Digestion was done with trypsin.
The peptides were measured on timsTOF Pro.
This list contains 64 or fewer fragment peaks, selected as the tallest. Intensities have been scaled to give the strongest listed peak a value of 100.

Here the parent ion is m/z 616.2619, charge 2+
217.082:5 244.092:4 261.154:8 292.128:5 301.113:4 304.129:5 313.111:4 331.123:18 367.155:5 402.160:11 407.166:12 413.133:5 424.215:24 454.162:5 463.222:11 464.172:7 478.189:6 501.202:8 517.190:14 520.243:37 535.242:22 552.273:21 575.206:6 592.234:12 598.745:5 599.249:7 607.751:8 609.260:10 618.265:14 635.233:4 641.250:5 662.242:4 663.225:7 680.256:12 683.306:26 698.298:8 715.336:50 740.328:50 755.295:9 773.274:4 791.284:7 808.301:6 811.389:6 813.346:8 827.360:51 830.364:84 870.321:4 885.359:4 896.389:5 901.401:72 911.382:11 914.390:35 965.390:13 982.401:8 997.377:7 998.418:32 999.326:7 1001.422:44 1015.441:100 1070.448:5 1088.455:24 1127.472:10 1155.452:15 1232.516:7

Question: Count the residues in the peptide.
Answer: The peptide has 10 residues.

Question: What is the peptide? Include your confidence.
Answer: SENADYQYNK - very strong

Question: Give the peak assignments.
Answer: 217.082 -> b2, 244.092 -> int EN, 261.154 -> y2, 292.128 -> int YQ, 301.113 -> int NAD, 313.111 -> b3-H2O, 331.123 -> b3, 402.160 -> b4, 424.215 -> y3, 464.172 -> int NADY, 478.189 -> int ADYQ, 517.190 -> b5, 552.273 -> y4, 607.751 -> prec-NH3++, 662.242 -> b6-H2O, 663.225 -> b6-NH3, 715.336 -> y5, 791.284 -> b7-NH3, 808.301 -> b7, 830.364 -> y6, 901.401 -> y7, 998.418 -> y8-NH3, 1015.441 -> y8

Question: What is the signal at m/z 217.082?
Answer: At m/z 217.082 the ion is b2, which denotes the first 2 residues (SE), charge 1+.

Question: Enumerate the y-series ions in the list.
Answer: y2, y3, y4, y5, y6, y7 and y8.